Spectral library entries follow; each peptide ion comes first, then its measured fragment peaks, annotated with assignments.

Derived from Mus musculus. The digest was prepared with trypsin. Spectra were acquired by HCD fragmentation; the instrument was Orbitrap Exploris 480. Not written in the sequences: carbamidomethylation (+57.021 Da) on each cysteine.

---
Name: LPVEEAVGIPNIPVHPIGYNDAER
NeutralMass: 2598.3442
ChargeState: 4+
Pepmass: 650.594
mz_values: [846.429,684.339,1034.489,795.422,564.623,212.103,740.879,517.747,586.274,110.071,824.353,639.339,658.367,797.903,272.172,120.081,1367.670,325.188,334.188,1171.546,682.340,136.076,908.492,175.119,766.385,858.920,937.443,455.211,801.898,558.944,526.245,129.102,975.529,211.145,159.092,738.397,625.320,1036.515,143.118,326.173,375.200,765.881,801.432,329.687,169.133,183.149,838.420,909.513,803.898,927.505,644.976,297.193,611.331,803.394,794.391,767.427,696.359,577.267,147.114,737.359,199.180,568.296,197.129,631.373]
intensity_values: [1.00,0.83,0.66,0.61,0.60,0.59,0.26,0.25,0.24,0.24,0.23,0.23,0.20,0.20,0.20,0.19,0.18,0.17,0.15,0.15,0.14,0.14,0.14,0.13,0.12,0.11,0.11,0.11,0.11,0.11,0.10,0.10,0.10,0.10,0.09,0.09,0.09,0.08,0.08,0.08,0.08,0.08,0.08,0.08,0.08,0.08,0.07,0.07,0.07,0.07,0.07,0.07,0.07,0.07,0.07,0.06,0.06,0.06,0.06,0.06,0.06,0.06,0.06,0.06]
assignment: ["y15++","y12++","y9","b8","y15+++","internal PN","y13++","y9++","y10++","imm(H)","y7","b6","internal PNIPVH","y14++",null,null,"y12","internal IPN","internal PVH","y10",null,"imm(Y)",null,"y1",null,null,"y8","internal PVEE",null,null,null,null,null,"b2",null,"b7","internal PVEEAV",null,null,"internal PVE","y3",null,null,null,"internal PV-CO","a2",null,null,null,null,null,null,null,null,null,"a8",null,"y10-H2O++",null,null,null,"b5","internal PV",null]
Estimated confidence: very strong

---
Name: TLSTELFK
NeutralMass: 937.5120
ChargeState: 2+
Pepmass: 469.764
mz_values: [187.144,724.388,215.139,294.181,136.076,318.130,431.214,637.354,147.113,837.471,407.266,143.118,129.102,120.081,300.117,536.310,460.762,706.382,652.315,201.124,110.072,466.256,130.086,142.123,175.119,578.283,299.138,189.087,537.300,734.376,169.134,403.220,413.206,765.401,171.077,173.128,276.172,654.354,244.166,243.134,171.113,233.629,253.228,533.280,819.462]
intensity_values: [1.00,0.70,0.16,0.10,0.09,0.08,0.07,0.06,0.05,0.05,0.05,0.04,0.04,0.04,0.04,0.03,0.03,0.03,0.02,0.02,0.02,0.02,0.02,0.02,0.02,0.02,0.02,0.02,0.02,0.02,0.02,0.01,0.01,0.01,0.01,0.01,0.01,0.01,0.01,0.01,0.01,0.01,0.01,0.01,0.01]
assignment: ["a2","y6","b2","y2",null,"internal STE","internal LSTE","y5","y1","y7","y3",null,"y1-H2O","imm(F)","internal STE-H2O","y4","parent-H2O++","y6-H2O",null,"internal LS",null,null,"y1-NH3",null,null,null,null,"internal ST",null,null,null,"b4",null,null,"internal ST-H2O","internal LS-CO","y2-H2O",null,null,"internal EL",null,null,null,null,"y7-H2O"]
Estimated confidence: very strong

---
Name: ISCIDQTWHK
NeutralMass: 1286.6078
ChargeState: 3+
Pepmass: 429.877
mz_values: [272.172,173.129,217.137,632.323,614.325,657.319,199.180,745.409,245.132,201.124,248.070,814.383,727.408,147.113,172.115,129.102,136.076,927.466,501.242,494.264,276.156,120.081,347.193,647.315,246.128,588.274,517.299,130.087,227.176,185.164,175.119,657.433,284.172,343.162,617.332,558.363,110.071,258.147,587.771,128.107,311.139,756.392,229.119,659.337,157.134,203.103,115.086,185.092,544.257,459.293,220.075,571.297,387.194,382.176,219.152,674.353,213.032,133.043,451.267,399.246,258.110,283.145,215.139,270.147]
intensity_values: [1.00,0.88,0.72,0.56,0.55,0.53,0.42,0.29,0.25,0.22,0.18,0.16,0.15,0.14,0.13,0.12,0.12,0.12,0.12,0.11,0.10,0.10,0.10,0.10,0.09,0.09,0.09,0.09,0.09,0.08,0.08,0.08,0.08,0.08,0.07,0.07,0.07,0.06,0.06,0.05,0.05,0.05,0.05,0.05,0.05,0.05,0.05,0.04,0.04,0.04,0.04,0.04,0.04,0.04,0.04,0.04,0.04,0.04,0.04,0.04,0.04,0.04,0.04,0.04]
assignment: [null,"a2",null,null,null,null,null,null,null,"b2",null,"y6",null,"y1",null,"y1-H2O",null,"y7",null,null,null,null,null,null,null,null,null,"y1-NH3",null,null,null,null,"y2",null,null,null,"imm(H)",null,"y9++",null,null,null,null,null,null,null,null,null,"y8++",null,null,"y4",null,null,null,null,null,"imm(C(cam))",null,null,null,null,null,null]
Estimated confidence: very strong

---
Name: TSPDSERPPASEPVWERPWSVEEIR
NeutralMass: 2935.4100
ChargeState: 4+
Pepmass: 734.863
mz_values: [688.091,688.339,916.786,687.846,884.433,841.937,846.097,161.092,189.087,743.878,719.600,561.628,683.588,1034.468,683.837,719.850,719.355,288.203,1066.483,683.341,120.081,533.742,213.087,116.071,143.081,793.414,911.470,798.442,1231.579,1082.549,730.359,185.091,848.397,159.092,817.414,710.102,582.267,977.443,524.738,949.977,769.399,774.069,1025.554,722.366,878.767,945.797,175.119,991.412,1295.573,1231.067,156.077,586.311,385.182,3019.208,129.102,1181.539,1015.513,877.333,491.246,809.417,590.316,1099.538,990.426,145.061]
intensity_values: [1.00,0.84,0.62,0.60,0.35,0.25,0.24,0.24,0.18,0.13,0.13,0.12,0.10,0.10,0.09,0.09,0.09,0.09,0.08,0.08,0.07,0.06,0.06,0.05,0.05,0.05,0.05,0.05,0.05,0.05,0.05,0.05,0.05,0.05,0.04,0.04,0.04,0.04,0.04,0.04,0.03,0.03,0.03,0.03,0.03,0.03,0.03,0.03,0.03,0.03,0.03,0.03,0.03,0.03,0.03,0.03,0.02,0.02,0.02,0.02,0.02,0.02,0.02,0.02]
assignment: ["y23++++ isotope","y23++++ 2nd isotope","y23+++","y23++++","y22+++","y13++","y21+++","a2","b2","y11++",null,"y13+++",null,null,null,null,null,"y2",null,null,null,null,null,null,null,"y12++",null,null,null,"y18++","parent-H2O++++",null,null,"imm(W)",null,null,null,null,null,"y15++",null,"y19+++",null,null,null,"y24+++","y1",null,null,null,null,"y9++",null,null,null,null,"y8",null,null,null,null,null,null,null]
Estimated confidence: very strong

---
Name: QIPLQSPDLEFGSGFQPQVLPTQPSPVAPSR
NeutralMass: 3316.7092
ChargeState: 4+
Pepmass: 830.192
mz_values: [810.448,1136.608,120.081,626.369,325.188,226.119,787.447,1121.587,313.685,339.202,214.156,438.272,327.168,406.229,880.451,568.807,405.726,242.150,3110.785,580.347,667.377,359.205,309.157,879.458,1249.687,197.129,1119.581,620.271,185.092,340.189,713.398,764.425,211.144,650.354,430.240,1268.653,3018.977,625.354,900.552,542.242,914.456,778.937,703.349,955.460,1573.885,1745.834,817.395,560.306,1011.485,615.774,1118.600,115.087,1061.507,992.548,1029.583,760.866,638.305,946.462,455.190,1348.777,642.293,1349.757,1078.481,779.419]
intensity_values: [1.00,0.78,0.75,0.49,0.42,0.31,0.29,0.28,0.26,0.24,0.23,0.20,0.19,0.18,0.17,0.17,0.17,0.16,0.16,0.15,0.15,0.13,0.13,0.12,0.12,0.12,0.12,0.12,0.11,0.11,0.11,0.11,0.11,0.11,0.11,0.10,0.10,0.10,0.09,0.09,0.09,0.09,0.08,0.08,0.08,0.08,0.08,0.07,0.07,0.07,0.07,0.07,0.07,0.07,0.07,0.07,0.07,0.07,0.07,0.07,0.07,0.07,0.07,0.07]
assignment: ["y8","y11","imm(F)","y6","internal PQV","internal QP","y15++","b10","y6++","b3","a2","internal PQVL","internal PTQ","y8++ isotope",null,"y11++","y8++","b2",null,"b5","b6","y3","internal PTQ-H2O","b8","y12","internal PV","y11-NH3",null,"internal SP",null,"y7","b7","internal IP","b6-NH3","y4","b11",null,"y12++",null,null,null,"y15-NH3++",null,null,"y15",null,null,null,null,null,"y11-H2O",null,null,"b9",null,null,null,null,null,"y13",null,null,null,null]
Estimated confidence: strong